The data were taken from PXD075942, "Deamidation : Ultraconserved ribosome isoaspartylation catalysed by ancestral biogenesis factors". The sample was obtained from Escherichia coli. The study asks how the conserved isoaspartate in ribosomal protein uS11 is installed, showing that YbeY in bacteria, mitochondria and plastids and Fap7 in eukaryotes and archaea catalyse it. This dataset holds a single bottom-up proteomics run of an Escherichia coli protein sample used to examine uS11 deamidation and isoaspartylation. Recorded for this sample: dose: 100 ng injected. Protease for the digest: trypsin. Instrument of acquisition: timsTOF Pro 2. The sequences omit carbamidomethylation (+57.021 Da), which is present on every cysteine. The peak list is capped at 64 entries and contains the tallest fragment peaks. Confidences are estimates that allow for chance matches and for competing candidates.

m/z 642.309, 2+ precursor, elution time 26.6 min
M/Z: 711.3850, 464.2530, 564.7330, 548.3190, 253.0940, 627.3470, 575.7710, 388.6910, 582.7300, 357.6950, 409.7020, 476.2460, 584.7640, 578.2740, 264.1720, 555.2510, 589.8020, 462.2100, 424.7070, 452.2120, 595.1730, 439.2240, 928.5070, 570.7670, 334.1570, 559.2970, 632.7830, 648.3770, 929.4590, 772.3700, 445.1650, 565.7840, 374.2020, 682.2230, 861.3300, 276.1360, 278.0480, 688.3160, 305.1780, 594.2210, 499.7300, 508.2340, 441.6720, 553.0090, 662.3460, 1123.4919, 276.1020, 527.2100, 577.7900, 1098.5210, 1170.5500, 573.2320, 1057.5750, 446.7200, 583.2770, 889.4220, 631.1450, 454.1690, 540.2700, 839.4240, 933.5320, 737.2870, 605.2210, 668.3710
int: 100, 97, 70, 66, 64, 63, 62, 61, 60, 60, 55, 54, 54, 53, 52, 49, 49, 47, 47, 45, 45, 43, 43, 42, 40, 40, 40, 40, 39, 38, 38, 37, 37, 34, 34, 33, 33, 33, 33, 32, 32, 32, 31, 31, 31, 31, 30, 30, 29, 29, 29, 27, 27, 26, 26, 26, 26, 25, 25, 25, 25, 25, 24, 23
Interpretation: (-17.03)-QGEFQYPIYR
Assignment confidence: strong
Mods: cyclisation to pyroglutamate on the N-terminus; Calculated monoisotopic mass: 1282.5982 Da; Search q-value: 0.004; Protein: Membrane-bound lytic murein transglycosylase A (mltA, P0A936); Position in protein: 133-142; Organism: Escherichia coli; Observed mass: 1282.603 Da; Residues the ladder does not order: Q1-F4, P7-R10
Assignments: y4 548.3190; y5 711.3850; b4 445.1650; b5 573.2320; y8-NH3 1098.5210; y9-H2O^2 577.7900; y9-NH3^2 578.2740